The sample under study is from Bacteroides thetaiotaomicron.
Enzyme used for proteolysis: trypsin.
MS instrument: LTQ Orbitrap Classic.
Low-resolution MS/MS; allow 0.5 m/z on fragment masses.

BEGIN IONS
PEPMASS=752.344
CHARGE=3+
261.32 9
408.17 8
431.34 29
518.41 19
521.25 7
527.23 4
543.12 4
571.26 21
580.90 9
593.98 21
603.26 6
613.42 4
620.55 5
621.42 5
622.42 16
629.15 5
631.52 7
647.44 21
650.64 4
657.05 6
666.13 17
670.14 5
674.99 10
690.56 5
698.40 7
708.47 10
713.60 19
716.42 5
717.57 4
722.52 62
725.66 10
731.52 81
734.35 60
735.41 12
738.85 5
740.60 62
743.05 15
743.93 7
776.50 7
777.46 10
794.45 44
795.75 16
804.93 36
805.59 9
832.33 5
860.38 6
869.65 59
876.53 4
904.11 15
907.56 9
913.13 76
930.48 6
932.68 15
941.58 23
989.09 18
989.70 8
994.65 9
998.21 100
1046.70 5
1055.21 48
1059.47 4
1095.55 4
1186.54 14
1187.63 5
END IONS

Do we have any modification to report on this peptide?
No reportable modification.

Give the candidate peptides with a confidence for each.
HEEMPQGSYTTSLFESGINK
Conf.: 0.99

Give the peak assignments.
y(2) = 261.32; y(4) = 431.34; y(5) = 518.41; b(4) = 527.23; b(10)(2+) = 580.90; b(11)-H2O(2+) = 622.42; b(11)(2+) = 631.52; y(6) = 647.44; b(12)-H2O(2+) = 666.13; b(12)(2+) = 674.99; b(13)-H2O(2+) = 722.52; b(13)(2+) = 731.52; b(6)-H2O = 734.35; b(6)-H2O isotope = 735.41; y(7)-H2O = 776.50; y(7)-NH3 = 777.46; y(7) = 794.45; b(14)(2+) = 804.93; b(15)(2+) = 869.65; b(16)-H2O(2+) = 904.11; y(8) = 907.56; b(16)(2+) = 913.13; y(17)(2+) = 930.48; b(17)-H2O(2+) = 932.68; b(17)(2+) = 941.58; b(18)-H2O(2+) = 989.09; y(9) = 994.65; b(18)(2+) = 998.21; b(19)(2+) = 1055.21; y(10) = 1095.55

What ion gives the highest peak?
The peak at m/z 998.21 is the ion b(18)(2+), which here means the first 18 residues (HEEMPQGSYTTSLFESGI), charge 2+.

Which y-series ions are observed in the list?
y2, y4, y5, y6, y7, y8, y9, y10 and y17.

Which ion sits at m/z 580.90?
m/z 580.90, ion b(10)(2+), the first 10 residues (HEEMPQGSYT), charge 2+.